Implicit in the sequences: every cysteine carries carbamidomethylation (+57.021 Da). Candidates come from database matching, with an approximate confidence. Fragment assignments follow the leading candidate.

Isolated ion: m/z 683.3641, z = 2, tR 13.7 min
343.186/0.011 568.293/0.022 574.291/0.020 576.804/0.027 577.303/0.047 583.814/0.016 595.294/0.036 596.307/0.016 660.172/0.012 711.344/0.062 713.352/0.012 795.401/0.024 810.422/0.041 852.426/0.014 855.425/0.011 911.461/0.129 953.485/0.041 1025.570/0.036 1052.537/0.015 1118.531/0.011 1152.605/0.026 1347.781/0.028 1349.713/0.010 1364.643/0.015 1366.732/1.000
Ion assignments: 953.485: y9, 595.294: y5, 795.401: y7, 596.307: b12²⁺, 1052.537: y10, 852.426: y8
What it could be: {"TVIVTGTVPGHER": "90%"}
Modified residues: none; Elemental formula: C59H100N18O19; Calculated monoisotopic mass: 1364.7412 Da; Precursor error: -20.2 ppm; Intensity explained: 9%; Backbone bonds with an ion: 6 of 12; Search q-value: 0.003; Protein match: BRCT domain-containing protein (PDIGIT_LOCUS12542, A0A9W4UPC1); Residues: 166-178; Species: Periconia digitata; Observed mass: 1364.714 Da; Order taken from the database: T1-I3, T7-V8, P9-E12

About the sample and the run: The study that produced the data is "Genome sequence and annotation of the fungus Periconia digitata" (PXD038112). Organism of origin: Periconia digitata. Sample details: strain: Y3 (CNCM I-4278); material: mycelium. Peptides were generated by digestion with trypsin. The instrument used was timsTOF Pro.